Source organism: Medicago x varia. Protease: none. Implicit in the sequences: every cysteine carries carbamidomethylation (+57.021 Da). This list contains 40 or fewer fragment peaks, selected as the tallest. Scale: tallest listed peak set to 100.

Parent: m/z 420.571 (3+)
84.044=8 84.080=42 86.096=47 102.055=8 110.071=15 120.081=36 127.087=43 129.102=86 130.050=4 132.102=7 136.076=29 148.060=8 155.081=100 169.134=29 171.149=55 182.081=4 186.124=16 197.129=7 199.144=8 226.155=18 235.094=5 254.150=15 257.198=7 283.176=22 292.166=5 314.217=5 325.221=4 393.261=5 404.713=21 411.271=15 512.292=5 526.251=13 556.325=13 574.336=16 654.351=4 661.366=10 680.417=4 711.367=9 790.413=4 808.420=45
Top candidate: VVGPVPGKKYSE (prob. 99%)
PTMs: none
Formula: C58H94N14O17
Intensity explained: 43%
Bonds covered: 7 of 11
Neutral mass: 1258.691 Da
Matched peaks:
imm(E-H2O) 84.044
imm(K-NH3) 84.080
imm(E) 102.055
y1-H2O 130.050
imm(Y) 136.076
y1 148.060
a2 171.149
b2 199.144
y2 235.094
internal VGP 254.150
internal PGK 283.176
internal GKK 314.217
y7++ 404.713
internal PGKK 411.271
y4 526.251
internal PGKKY 574.336
y5 654.351
internal PGKKYS 661.366
y6 711.367
y7-H2O 790.413
y7 808.420